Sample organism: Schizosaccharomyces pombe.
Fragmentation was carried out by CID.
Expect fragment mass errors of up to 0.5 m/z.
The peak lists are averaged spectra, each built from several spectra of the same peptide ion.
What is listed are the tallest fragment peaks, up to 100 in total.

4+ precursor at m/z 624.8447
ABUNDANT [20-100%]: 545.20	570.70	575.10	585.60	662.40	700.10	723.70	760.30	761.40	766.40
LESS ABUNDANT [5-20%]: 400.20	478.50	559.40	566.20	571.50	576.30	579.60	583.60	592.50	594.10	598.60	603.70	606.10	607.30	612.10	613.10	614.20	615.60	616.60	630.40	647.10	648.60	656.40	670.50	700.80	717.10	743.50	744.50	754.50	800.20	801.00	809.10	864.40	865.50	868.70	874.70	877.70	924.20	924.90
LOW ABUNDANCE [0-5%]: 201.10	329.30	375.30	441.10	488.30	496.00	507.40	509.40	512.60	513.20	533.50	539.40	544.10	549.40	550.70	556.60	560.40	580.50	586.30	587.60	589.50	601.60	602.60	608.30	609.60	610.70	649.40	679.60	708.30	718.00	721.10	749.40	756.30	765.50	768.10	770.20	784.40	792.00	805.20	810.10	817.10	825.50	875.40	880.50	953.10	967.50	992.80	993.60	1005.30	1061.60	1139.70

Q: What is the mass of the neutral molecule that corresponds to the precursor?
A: It is 2495.350 Da, since (m/z − 1.00728) × 4 gives that value.

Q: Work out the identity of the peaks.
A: {"y4": 488.30, "y5": 559.40, "y6": 630.40, "y7": 743.50, "y8": 880.50, "y9": 967.50, "y11(2+)": 570.70, "y13(2+)": 648.60, "y14(3+)": 478.50, "y15(2+)": 760.30, "y16(3+)": 545.20, "y17(2+)": 874.70, "y18(2+)": 924.20, "y18(3+)": 616.60, "y19(3+)": 662.40, "y20(3+)": 700.10, "y21(3+)": 723.70, "y22(3+)": 766.40, "b2": 201.10, "b3": 329.30, "b4": 400.20, "b5": 513.20, "b7": 749.40, "b8": 864.40, "b17(3+)": 585.60, "b16-H2O(2+)": 800.20, "b13-H2O(2+) or b20(3+)": 670.50, "y5 isotope": 560.40, "y7 isotope": 744.50, "b8 isotope": 865.50}

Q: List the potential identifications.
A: SIQAIHVDLSHGVTASHLAAIVEK
How sure: high, 99%